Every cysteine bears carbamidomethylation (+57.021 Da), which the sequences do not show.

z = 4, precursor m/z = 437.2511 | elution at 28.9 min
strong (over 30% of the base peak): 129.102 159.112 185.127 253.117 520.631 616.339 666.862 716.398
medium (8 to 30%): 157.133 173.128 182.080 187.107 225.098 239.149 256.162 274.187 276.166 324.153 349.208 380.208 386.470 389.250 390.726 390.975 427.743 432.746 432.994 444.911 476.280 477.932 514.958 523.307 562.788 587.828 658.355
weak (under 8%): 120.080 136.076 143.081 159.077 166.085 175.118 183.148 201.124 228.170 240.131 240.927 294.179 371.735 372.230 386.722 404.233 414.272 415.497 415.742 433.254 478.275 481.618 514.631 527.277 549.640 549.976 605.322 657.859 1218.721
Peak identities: 175.118 [y1], 276.166 [y2], 389.250 [y3], 476.280 [y4], 605.322 [y5], 523.307 [y9++], 349.208 [y9+++], 587.828 [y10++], 616.339 [y11++], 666.862 [y12++], 444.911 [y12+++], 716.398 [y13++], 477.932 [y13+++], 520.631 [y14+++], 390.726 [y14++++], 187.107 [b2], 414.272 [b4], 657.859 [y12-H2O++], 658.355 [y12-NH3++], 159.112 [a2], 432.746 [precursor-H2O++++], 432.994 [precursor-NH3++++], 159.077 [internal TG], 173.128 [internal VT-CO], 201.124 [internal VT], 228.170 [internal VK], 390.975 [y14++++ iso1]
Peptide: SVKVTGEGRVKESITR
Posterior probability: 99%
Theoretical neutral mass: 1744.9795 Da
Cleavages seen: 11 of 15
Protein: Filamin-A (FLNA, P21333)
Residues: 2131-2146
Species: Homo sapiens
Neutral mass: 1744.975 Da
Residues whose order the peaks leave open: S1-V2, G8-K11

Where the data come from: Taxonomy: Homo sapiens. Fragmentation used: HCD.